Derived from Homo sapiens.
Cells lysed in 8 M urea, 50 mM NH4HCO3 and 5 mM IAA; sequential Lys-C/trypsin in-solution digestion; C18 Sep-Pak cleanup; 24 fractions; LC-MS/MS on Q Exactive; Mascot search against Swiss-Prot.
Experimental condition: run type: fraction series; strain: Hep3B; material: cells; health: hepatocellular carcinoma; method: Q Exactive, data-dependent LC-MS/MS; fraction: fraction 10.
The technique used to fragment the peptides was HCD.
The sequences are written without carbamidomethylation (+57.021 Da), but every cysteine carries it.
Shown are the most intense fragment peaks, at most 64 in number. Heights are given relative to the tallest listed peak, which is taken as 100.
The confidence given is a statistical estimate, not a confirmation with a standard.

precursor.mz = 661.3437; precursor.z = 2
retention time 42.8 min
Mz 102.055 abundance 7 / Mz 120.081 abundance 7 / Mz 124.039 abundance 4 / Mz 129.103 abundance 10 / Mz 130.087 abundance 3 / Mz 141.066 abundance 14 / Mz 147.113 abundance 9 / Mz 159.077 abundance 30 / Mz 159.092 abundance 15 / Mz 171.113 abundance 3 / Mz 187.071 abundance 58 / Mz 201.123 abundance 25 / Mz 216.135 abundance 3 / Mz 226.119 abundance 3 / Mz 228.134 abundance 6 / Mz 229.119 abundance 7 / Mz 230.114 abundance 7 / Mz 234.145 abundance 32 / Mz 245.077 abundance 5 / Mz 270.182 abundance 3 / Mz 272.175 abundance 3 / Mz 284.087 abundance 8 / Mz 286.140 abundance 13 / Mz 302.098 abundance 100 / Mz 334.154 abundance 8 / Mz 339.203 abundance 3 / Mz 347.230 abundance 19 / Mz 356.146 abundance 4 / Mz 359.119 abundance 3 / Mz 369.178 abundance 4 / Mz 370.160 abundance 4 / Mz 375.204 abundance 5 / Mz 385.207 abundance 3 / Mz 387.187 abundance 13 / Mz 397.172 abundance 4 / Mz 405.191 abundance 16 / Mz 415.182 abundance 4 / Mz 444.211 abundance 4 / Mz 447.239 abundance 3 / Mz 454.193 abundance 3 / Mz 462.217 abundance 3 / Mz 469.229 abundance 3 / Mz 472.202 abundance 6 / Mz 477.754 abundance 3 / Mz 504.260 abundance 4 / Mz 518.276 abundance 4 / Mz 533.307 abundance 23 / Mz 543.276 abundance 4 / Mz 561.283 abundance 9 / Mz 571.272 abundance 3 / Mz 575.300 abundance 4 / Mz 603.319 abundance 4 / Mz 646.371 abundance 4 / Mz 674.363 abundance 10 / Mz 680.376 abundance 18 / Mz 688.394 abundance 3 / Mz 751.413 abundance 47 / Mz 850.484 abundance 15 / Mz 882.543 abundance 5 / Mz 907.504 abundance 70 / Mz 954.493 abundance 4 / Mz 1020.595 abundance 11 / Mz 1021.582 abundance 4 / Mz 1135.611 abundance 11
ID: GEDLGVAFWISK
Assignment confidence: 0.99
Modifications: none | Elemental formula: C62H92N14O18 | Calculated monoisotopic mass: 1320.6714 Da | Mass error: +1.1 ppm | Bond coverage: 10 of 11 | Protein match: Heterogeneous nuclear ribonucleoprotein U-like protein 2 (HNRNPUL2, Q1KMD3) | Residues: 380-391 | Measured neutral mass: 1320.673 Da | Order not fixed by the main ion series: G1-E2
Annotation:
302.098: b3
907.504: y8
187.071: b2
751.413: y6
234.145: y2
159.077: a2
201.123: internal IS
533.307: y4
347.230: y3
680.376: y5
405.191: internal AFW
159.092: Imm-W
850.484: y7
286.140: internal DLG
387.187: a4
1135.611: y10
1020.595: y9
129.103: y1-H2O
147.113: y1
334.154: internal FW
284.087: b3-H2O
120.081: Imm-F
229.119: internal DL
102.055: Imm-E
228.134: internal GVA
472.202: b5
375.204: internal GVAF
245.077: internal ED
444.211: a5
543.276: a6
518.276: internal AFWI
504.260: internal VAFW
397.172: b4-H2O
415.182: b4
216.135: y2-H2O
454.193: b5-H2O
130.087: y1-NH3
171.113: internal LG
571.272: b6
447.239: internal FWI
270.182: internal LGV
385.207: internal DLGV